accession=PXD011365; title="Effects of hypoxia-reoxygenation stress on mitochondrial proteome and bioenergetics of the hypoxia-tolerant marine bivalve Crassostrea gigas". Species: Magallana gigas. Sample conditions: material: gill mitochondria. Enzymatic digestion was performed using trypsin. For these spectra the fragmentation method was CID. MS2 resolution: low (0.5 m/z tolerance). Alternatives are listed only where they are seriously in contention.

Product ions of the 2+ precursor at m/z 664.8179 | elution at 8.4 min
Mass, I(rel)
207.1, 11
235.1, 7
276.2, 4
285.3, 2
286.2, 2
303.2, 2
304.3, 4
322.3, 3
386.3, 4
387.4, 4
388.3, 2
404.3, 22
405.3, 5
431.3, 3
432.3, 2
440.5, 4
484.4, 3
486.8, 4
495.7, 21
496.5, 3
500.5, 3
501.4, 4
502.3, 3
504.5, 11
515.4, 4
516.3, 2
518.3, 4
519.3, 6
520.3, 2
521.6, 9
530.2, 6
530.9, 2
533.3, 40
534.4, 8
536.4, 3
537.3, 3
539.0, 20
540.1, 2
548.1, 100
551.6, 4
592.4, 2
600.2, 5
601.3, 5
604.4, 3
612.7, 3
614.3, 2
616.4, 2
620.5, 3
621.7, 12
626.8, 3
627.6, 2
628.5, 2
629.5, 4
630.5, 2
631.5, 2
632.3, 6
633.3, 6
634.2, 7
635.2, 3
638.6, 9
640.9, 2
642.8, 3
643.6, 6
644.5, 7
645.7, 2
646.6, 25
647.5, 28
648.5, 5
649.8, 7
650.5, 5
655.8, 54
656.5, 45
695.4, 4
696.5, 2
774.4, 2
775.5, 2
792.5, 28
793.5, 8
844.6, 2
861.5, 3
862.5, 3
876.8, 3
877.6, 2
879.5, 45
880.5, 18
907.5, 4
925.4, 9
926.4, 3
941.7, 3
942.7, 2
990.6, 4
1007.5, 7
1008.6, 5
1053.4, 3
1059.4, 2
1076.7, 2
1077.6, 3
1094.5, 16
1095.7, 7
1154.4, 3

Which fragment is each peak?
276.2 y2 +TR, 404.3 y3 +Q, 533.3 y4 +E, 792.5 y6 +MK, 879.5 y7 +S, 1007.5 y8 +Q, 504.5 y8 2+, 1094.5 y9 +S, 548.1 y9 2+, 621.7 y10 2+ +F, 235.1 b2 +SF, 925.4 b8, 1053.4 b9 +Q, 386.3 y3-H2O, 515.4 y4-H2O, 774.4 y6-H2O, 861.5 y7-H2O, 1077.6 y9-NH3, 539.0 y9-H2O 2+, 519.3 b5-H2O, 907.5 b8-H2O, 207.1 a2, 655.8 prec-H2O 2+, 405.3 y3 isotope, 534.4 y4 isotope, 793.5 y6 isotope, 880.5 y7 isotope, 926.4 b8 isotope, 1008.6 y8 isotope, 1095.7 y9 isotope

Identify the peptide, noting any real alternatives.
SFSQSMKEQTR
Match probability: 0.99
Next best: nothing close